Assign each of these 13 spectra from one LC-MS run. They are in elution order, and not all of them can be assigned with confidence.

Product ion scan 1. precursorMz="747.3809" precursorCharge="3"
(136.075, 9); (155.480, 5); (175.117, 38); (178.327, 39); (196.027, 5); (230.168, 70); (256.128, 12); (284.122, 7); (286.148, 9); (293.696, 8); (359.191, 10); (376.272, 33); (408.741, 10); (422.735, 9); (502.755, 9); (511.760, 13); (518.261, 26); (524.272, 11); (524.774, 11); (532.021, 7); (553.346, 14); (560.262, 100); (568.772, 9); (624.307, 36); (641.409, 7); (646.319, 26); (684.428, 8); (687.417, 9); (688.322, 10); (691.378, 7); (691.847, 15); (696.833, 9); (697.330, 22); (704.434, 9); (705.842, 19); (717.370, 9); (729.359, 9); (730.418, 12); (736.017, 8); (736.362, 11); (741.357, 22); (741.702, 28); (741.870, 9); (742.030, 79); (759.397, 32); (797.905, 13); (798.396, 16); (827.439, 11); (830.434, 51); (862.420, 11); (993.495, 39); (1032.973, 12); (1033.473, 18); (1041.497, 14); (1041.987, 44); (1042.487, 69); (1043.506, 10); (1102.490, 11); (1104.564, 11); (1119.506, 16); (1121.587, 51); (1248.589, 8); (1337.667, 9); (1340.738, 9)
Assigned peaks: y1 at 175.117, y4 at 518.261, y5 at 646.319, y6 at 759.397, y7 at 830.434, y8 at 993.495, b8^2 at 624.307, b9^2 at 705.842, b10^2 at 741.357, b11^2 at 797.905, y2-NH3 at 286.148, b9-H2O^2 at 696.833, b9-NH3^2 at 697.330, prec-NH3^3 at 741.702, Imm-Y at 136.075, cleaved tag at 230.168
Likeliest peptide: ISREEC(+57.02)DK(+229.16)YALQSQQR
Confidence in the match: 90%
Calculated monoisotopic mass: 2239.1218 Da; Cleavages seen: 6 of 15; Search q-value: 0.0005; Residues the ladder does not order: I1-K8, S13-Q15

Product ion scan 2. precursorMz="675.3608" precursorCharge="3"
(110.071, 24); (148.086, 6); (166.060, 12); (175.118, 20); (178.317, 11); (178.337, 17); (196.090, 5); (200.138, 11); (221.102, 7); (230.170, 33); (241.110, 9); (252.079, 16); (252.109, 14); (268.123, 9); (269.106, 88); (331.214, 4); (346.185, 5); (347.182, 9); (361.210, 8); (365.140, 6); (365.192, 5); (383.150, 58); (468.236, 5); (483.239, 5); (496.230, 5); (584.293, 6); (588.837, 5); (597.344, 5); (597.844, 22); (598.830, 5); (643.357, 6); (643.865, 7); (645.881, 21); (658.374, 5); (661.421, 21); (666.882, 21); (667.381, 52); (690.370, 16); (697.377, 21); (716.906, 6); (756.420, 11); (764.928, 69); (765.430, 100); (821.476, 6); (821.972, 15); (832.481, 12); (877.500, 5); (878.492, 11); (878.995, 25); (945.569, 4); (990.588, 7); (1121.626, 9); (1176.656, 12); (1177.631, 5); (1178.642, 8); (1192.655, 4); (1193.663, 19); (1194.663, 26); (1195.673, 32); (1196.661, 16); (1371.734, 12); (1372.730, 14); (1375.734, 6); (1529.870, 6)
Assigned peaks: y1 at 175.118, y3 at 346.185, y4 at 483.239, y5 at 584.293, y6 at 697.377, y11^2 at 764.928, y12^2 at 821.476, y13^2 at 878.492, b2 at 269.106, b3 at 383.150, b4 at 496.230, y11-NH3^2 at 756.420, b3-H2O at 365.140, b8-H2O at 1194.663, b8-NH3 at 1195.673, b8-H2O^2 at 597.844, a2 at 241.110, internal-HN at 252.109, internal-HNI at 365.192, internal-PVYK(+229.16)D at 832.481, internal-PVYK(+229.16)DI at 945.569, Imm-H at 110.071, cleaved tag at 230.170, y11^2+i at 765.430
Likeliest peptide: MHNIPVYK(+229.16)DITHGNR
Confidence in the match: 99%
Calculated monoisotopic mass: 2023.0625 Da; Cleavages seen: 8 of 14; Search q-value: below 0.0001; Residues the ladder does not order: M1-H2, P5-D9, G13-N14

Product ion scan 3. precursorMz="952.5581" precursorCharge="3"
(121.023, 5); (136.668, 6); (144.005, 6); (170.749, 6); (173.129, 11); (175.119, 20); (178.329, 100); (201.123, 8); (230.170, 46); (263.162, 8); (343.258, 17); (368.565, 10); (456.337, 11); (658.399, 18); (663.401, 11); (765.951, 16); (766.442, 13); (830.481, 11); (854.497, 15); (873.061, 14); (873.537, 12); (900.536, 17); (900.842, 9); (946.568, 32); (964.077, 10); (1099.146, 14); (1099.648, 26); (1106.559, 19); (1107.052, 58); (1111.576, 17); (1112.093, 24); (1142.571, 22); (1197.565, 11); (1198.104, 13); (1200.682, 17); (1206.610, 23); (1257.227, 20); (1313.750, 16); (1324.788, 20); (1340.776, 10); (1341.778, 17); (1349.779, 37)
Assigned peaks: y1 at 175.119, y10 at 1324.788, y16^2 at 1099.146, b1 at 343.258, b2 at 456.337, b4 at 658.399, b6 at 830.481, b19^2 at 1340.776, cleaved tag at 230.170, y16^2+i at 1099.648
Likeliest peptide: (+229.16)-LLSDATVEK(+229.16)DESHAGK(+229.16)VVLR isolated at M+1
Confidence in the match: 90%
Calculated monoisotopic mass: 2853.6532 Da; Cleavages seen: 6 of 19; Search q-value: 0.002; Residues the ladder does not order: S3-D4, A5-T6, V7-D10, E11-L19

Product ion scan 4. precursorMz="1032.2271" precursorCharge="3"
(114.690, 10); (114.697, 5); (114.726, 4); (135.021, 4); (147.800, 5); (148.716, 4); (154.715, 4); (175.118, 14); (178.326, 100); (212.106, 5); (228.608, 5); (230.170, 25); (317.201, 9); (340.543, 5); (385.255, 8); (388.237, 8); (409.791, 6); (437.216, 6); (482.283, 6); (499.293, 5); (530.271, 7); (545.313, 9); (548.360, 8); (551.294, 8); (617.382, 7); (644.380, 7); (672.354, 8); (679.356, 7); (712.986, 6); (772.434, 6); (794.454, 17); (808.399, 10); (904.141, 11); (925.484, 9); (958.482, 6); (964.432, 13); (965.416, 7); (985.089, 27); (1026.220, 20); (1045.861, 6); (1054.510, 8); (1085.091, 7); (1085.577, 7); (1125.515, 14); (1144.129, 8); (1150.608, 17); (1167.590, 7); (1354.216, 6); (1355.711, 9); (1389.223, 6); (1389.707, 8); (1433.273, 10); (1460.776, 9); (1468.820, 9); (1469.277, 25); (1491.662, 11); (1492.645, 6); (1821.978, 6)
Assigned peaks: y1 at 175.118, y3 at 385.255, y4 at 499.293, y7 at 794.454, y8 at 925.484, y9 at 1054.510, y13^2 at 985.089, y20^2 at 1389.223, b1 at 317.201, b2 at 388.237, b3 at 551.294, b4 at 679.356, b5 at 808.399, b8 at 1125.515, b13^2 at 1085.091, b14^2 at 1150.608, prec-NH3^3 at 1026.220, cleaved tag at 230.170
Likeliest peptide: (+229.16)-SAYQEAMDISK(+229.16)K(+229.16)EMPPTNPIR isolated at M+1
Confidence in the match: 99%
Calculated monoisotopic mass: 3092.6607 Da; Cleavages seen: 12 of 20; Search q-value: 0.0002; Residues the ladder does not order: A6-D8, I9-K12, P15-T17, P19-I20

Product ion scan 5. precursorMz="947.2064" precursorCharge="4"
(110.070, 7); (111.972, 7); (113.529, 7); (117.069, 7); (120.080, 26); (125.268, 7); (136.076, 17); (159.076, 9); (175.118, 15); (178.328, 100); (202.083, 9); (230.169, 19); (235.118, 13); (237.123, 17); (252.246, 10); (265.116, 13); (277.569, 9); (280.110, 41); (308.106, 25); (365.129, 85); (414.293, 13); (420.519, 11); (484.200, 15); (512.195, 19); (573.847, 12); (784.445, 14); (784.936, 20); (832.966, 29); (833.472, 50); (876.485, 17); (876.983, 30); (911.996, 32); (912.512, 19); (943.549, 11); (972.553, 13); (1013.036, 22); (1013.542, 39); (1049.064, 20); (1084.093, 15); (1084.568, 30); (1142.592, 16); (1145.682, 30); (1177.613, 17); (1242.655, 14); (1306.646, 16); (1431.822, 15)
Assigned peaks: y1 at 175.118, y8 at 1145.682, y12^2 at 784.445, y13^2 at 832.966, y14^2 at 876.485, y15^2 at 911.996, y17^2 at 1013.036, y19^2 at 1084.093, b2 at 308.106, b3 at 365.129, b4 at 512.195, a2 at 280.110, a4 at 484.200, internal-AS at 159.076, internal-SN at 202.083, internal-PH at 235.118, internal-TY-CO at 237.123, internal-TY at 265.116, Imm-H at 110.070, Imm-F at 120.080, Imm-Y at 136.076, cleaved tag at 230.169, y13^2+i at 833.472, y14^2+i at 876.983, y17^2+i at 1013.542
Likeliest peptide: C(+57.02)FGFVTYSNVEEADAAMAASPHAVDGNTVELK(+229.16)R
Confidence in the match: 90%
Calculated monoisotopic mass: 3784.8028 Da; Cleavages seen: 11 of 32; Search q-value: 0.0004; Residues the ladder does not order: C1-F2, V5-D14, M17-A18, H22-D25, G26-K32

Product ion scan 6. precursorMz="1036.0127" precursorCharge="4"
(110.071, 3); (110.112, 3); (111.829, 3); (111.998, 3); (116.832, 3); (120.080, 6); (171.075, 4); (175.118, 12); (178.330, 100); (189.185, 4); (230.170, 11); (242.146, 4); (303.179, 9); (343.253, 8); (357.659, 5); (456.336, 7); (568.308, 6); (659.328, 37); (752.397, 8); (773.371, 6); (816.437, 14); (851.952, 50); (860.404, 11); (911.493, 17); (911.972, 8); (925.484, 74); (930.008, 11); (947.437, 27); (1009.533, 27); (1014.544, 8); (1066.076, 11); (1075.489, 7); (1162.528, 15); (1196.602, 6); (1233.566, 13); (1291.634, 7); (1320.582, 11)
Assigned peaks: y1 at 175.118, y2 at 303.179, y5 at 659.328, y6 at 773.371, y7 at 860.404, y8 at 947.437, y9 at 1075.489, y10 at 1162.528, y11 at 1233.566, y12 at 1320.582, b1 at 343.253, b2 at 456.336, b10^2 at 752.397, b11^2 at 816.437, b12^2 at 851.952, b13^2 at 925.484, b15^2 at 1009.533, b16^2 at 1066.076, b19^2 at 1196.602, Imm-F at 120.080, cleaved tag at 230.170
Likeliest peptide: (+229.16)-LLYEIQNRDEQAFPALSSSSVNQSASQSSNPC(+57.02)VQR isolated at M+1
Confidence in the match: 98%
Calculated monoisotopic mass: 4139.0181 Da; Cleavages seen: 19 of 34; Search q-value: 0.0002; Residues the ladder does not order: Y3-E10, P14-A15, S20-Q23, P31-V33

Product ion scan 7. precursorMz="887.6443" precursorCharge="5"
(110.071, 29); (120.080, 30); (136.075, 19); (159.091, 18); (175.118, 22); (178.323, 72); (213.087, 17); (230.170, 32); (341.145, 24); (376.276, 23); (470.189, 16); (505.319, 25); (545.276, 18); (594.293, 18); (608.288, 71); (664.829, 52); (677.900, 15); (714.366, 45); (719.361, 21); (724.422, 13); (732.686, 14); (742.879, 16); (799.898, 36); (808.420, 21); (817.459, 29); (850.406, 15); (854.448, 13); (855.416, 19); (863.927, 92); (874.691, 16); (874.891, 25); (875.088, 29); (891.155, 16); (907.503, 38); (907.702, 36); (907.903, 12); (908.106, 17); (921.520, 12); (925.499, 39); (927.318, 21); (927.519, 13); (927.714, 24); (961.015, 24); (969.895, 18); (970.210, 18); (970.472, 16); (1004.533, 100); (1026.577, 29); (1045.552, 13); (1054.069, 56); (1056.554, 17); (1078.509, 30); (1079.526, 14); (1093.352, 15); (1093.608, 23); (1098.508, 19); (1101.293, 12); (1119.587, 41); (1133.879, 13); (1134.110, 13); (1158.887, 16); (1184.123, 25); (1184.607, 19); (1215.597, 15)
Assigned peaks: y1 at 175.118, y9^2 at 724.422, y10^2 at 817.459, y12^2 at 925.499, y13^2 at 961.015, y14^2 at 1004.533, y15^2 at 1054.069, y16^2 at 1119.587, b4 at 719.361, b5 at 850.406, b7 at 1078.509, b8^2 at 608.288, b9^2 at 664.829, b10^2 at 714.366, b11^2 at 742.879, b12^2 at 799.898, b13^2 at 863.927, b17^2 at 1098.508, y15-NH3^2 at 1045.552, b13-NH3^2 at 855.416, internal-PD at 213.087, internal-QPD at 341.145, internal-PDQE at 470.189, Imm-H at 110.071, Imm-F at 120.080, Imm-Y at 136.075, Imm-W at 159.091, cleaved tag at 230.170
Likeliest peptide: (+229.16)-C(+57.02)SLEMIDHIVGNQPDQEMVSASEWYLK(+229.16)NLQFHR isolated at M+1
Confidence in the match: 99%
Calculated monoisotopic mass: 4432.1808 Da; Cleavages seen: 17 of 32; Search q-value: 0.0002; Residues the ladder does not order: C1-E4, I6-D7, P14-E17, S22-E23, Y25-H32

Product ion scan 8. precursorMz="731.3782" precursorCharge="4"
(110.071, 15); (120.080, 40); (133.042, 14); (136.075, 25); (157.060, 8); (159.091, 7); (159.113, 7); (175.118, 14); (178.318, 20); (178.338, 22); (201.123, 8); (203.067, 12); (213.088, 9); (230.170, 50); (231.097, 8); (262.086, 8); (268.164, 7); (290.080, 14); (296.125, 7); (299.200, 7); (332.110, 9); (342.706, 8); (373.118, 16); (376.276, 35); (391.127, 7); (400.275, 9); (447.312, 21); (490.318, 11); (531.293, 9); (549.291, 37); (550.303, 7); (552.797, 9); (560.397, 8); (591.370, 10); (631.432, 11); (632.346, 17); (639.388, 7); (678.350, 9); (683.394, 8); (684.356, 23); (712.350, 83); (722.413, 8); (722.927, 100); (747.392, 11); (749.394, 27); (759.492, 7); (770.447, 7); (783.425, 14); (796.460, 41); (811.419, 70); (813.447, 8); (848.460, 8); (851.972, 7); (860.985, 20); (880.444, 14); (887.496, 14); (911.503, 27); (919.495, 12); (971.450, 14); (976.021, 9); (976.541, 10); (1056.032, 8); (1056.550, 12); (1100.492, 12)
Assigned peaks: y1 at 175.118, y5 at 678.350, y6 at 749.394, y7 at 848.460, y8 at 919.495, y11^2 at 722.927, y12^2 at 796.460, y13^2 at 860.985, y14^2 at 911.503, y15^2 at 976.021, y16^2 at 1056.032, b3 at 549.291, b4 at 712.350, b5 at 811.419, b6 at 971.450, b7 at 1100.492, y13-H2O^2 at 851.972, a4 at 684.356, a5 at 783.425, internal-ET-H2O at 213.088, internal-ET at 231.097, internal-C(+57.02)E-CO at 262.086, internal-C(+57.02)E at 290.080, internal-C(+57.02)ET-H2O at 373.118, internal-C(+57.02)ET at 391.127, Imm-F at 120.080, Imm-C(cam) at 133.042, Imm-Y at 136.075, cleaved tag at 230.170
Likeliest peptide: (+229.16)-DFGYVC(+57.02)ETEFPAK(+229.16)AVAEFLNR isolated at M+1
Confidence in the match: 99%
Calculated monoisotopic mass: 2920.4835 Da; Cleavages seen: 13 of 20; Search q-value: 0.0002; Residues the ladder does not order: D1-G3, P11-K13, E17-N20

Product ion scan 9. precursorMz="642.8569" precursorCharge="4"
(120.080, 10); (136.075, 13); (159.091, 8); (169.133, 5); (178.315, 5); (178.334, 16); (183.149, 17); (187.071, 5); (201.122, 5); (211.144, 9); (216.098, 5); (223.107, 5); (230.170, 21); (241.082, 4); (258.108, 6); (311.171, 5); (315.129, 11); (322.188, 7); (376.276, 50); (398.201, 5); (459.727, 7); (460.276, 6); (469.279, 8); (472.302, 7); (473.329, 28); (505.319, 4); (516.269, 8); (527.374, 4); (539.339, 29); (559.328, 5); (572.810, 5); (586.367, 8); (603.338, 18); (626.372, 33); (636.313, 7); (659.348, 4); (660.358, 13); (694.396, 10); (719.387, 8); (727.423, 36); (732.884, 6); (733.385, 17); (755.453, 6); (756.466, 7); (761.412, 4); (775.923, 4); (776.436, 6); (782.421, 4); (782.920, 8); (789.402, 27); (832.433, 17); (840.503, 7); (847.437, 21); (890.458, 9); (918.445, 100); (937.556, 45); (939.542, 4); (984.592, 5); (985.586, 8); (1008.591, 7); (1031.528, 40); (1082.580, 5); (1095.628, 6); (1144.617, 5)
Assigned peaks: y1 at 376.276, y2 at 539.339, y3 at 626.372, y4 at 727.423, y5 at 840.503, y6 at 937.556, y6^2 at 469.279, y7 at 1008.591, y8 at 1095.628, b2 at 472.302, b3 at 603.338, b4 at 660.358, b5 at 789.402, b6 at 918.445, b7 at 1031.528, b8 at 1144.617, y6-H2O^2 at 460.276, a5 at 761.412, internal-PL-CO at 183.149, internal-GE at 187.071, internal-SL at 201.122, internal-PL at 211.144, internal-GAS at 216.098, Imm-Y at 136.075, cleaved tag at 230.170
Likeliest peptide: (+229.16)-ELMGEEILGASLSAPLTSYK(+229.16) isolated at M+1
Confidence in the match: 99%
Calculated monoisotopic mass: 2566.3970 Da; Cleavages seen: 15 of 19; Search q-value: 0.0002; Residues the ladder does not order: E1-L2, G9-L12

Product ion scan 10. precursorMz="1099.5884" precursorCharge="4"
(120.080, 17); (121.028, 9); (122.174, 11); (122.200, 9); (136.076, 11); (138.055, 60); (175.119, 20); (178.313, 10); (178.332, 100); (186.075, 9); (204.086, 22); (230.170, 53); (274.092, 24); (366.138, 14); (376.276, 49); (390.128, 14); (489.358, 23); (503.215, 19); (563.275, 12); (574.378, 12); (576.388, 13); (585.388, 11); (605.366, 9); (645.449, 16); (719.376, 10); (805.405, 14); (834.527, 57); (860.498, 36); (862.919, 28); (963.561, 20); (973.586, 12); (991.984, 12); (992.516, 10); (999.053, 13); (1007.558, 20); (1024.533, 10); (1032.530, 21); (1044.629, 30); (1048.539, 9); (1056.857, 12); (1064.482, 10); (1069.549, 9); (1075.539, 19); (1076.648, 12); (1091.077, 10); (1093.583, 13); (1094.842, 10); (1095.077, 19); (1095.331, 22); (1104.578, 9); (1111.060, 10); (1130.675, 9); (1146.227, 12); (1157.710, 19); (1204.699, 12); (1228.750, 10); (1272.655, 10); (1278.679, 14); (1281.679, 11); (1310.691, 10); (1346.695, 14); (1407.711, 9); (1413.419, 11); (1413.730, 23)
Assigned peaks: y1 at 376.276, y2 at 489.358, y3 at 576.388, y10 at 1228.750, b3 at 563.275, b9 at 1281.679, b10^2 at 719.376, b12^2 at 805.405, b13^2 at 862.919, b15^2 at 991.984, b22^3 at 1032.530, prec-H2O^4 at 1094.842, prec-NH3^4 at 1095.077, internal-LNK(+229.16) at 585.388, Imm-Y at 136.076, cleaved tag at 230.170, prec-NH3^4+i at 1095.331
Likeliest peptide: (+229.16)-SMDLSEYIIRGDDEEWNEVLNK(+229.16)AGPNASIISLK(+229.16) isolated at M+1
Confidence in the match: 80%
Competing matches: none of these [20%]

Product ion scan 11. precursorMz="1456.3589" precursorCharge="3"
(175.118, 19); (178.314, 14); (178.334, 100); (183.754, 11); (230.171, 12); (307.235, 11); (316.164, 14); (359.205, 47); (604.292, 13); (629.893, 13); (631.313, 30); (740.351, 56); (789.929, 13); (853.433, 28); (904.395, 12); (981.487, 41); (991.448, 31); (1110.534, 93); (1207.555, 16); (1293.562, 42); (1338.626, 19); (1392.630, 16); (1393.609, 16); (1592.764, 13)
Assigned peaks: y1 at 175.118, y3 at 359.205, y6 at 631.313, y6^2 at 316.164, y9 at 904.395, y10 at 991.448, y13 at 1293.562, y14 at 1392.630, y16 at 1592.764, b4 at 740.351, b5 at 853.433, b6 at 981.487, b7 at 1110.534, cleaved tag at 230.171
Likeliest peptide: (+229.16)-MYTDIQEPM(+15.99)LSAAQEQFGGNPFASLVSNTSSGEGSQPSR isolated at M+3
Confidence in the match: 60%
Competing matches: (+229.16)-MYTDIQEPMLSAAQEQFGGNP(+15.99)FASLVSNTSSGEGSQPSR isolated at M+3 [25%]; none of these [15%]
These differ only in where the modification sits.

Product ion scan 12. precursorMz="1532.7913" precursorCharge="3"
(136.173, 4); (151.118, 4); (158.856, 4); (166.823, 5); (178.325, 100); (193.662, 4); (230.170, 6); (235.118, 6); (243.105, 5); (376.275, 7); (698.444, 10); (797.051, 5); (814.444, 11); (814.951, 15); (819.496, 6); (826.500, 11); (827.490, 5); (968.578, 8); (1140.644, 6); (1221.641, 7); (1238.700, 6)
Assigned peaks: y1 at 376.275, y5 at 819.496, y12^2 at 814.444, b4 at 698.444, b5 at 826.500, b7 at 968.578, b10 at 1238.700, cleaved tag at 230.170, y12^2+i at 814.951
Likeliest peptide: (+229.16)-QNLLQAAGNVGQASGELLQQIGESDTDPHFQDALMQLAK(+229.16) isolated at M+2
Confidence in the match: 55%
Competing matches: none of these [45%]

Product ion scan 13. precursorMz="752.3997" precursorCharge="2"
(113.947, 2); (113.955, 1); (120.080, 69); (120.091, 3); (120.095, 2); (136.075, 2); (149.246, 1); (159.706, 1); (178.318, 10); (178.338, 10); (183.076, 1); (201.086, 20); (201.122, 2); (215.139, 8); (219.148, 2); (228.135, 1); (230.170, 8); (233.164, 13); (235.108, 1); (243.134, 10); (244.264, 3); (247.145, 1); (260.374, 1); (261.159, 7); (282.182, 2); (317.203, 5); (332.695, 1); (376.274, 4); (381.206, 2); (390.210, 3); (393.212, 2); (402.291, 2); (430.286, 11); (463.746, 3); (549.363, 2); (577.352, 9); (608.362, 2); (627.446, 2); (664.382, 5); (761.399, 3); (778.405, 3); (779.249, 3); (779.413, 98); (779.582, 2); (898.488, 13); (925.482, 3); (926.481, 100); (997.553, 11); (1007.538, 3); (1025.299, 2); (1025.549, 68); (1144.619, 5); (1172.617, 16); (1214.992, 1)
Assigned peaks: b1 at 317.203, b2 at 430.286, b3 at 577.352, b4 at 664.382, b5 at 779.413, b6 at 926.481, b7 at 1025.549, b8 at 1172.617, y2-H2O at 201.086, b5-H2O at 761.399, b7-H2O at 1007.538, a2 at 402.291, a3 at 549.363, a6 at 898.488, a7 at 997.553, a8 at 1144.619, internal-LE-CO at 215.139, internal-FV-CO at 219.148, internal-IF-CO at 233.164, internal-FS at 235.108, internal-LE at 243.134, internal-FV at 247.145, internal-IF at 261.159, Imm-F at 120.080, cleaved tag at 230.170
Likeliest peptide: (+229.16)-SIFSDFVFLEA
Confidence in the match: 99%
Calculated monoisotopic mass: 1502.7860 Da; Cleavages seen: 8 of 10; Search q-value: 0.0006; Peptide ends: one end was not made by the enzyme; Residues the ladder does not order: L9-A11

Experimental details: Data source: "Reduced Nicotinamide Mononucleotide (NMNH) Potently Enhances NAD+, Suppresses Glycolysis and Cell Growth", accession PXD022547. Sample: Homo sapiens. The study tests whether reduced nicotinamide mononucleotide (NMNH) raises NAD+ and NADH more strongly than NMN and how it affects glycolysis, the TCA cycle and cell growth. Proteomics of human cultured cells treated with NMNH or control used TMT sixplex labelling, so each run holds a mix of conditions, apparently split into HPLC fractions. Sample conditions: material: cultured cells. Peptides were generated by digestion with trypsin. Note that the data were acquired on Orbitrap Fusion Lumos with HCD fragmentation.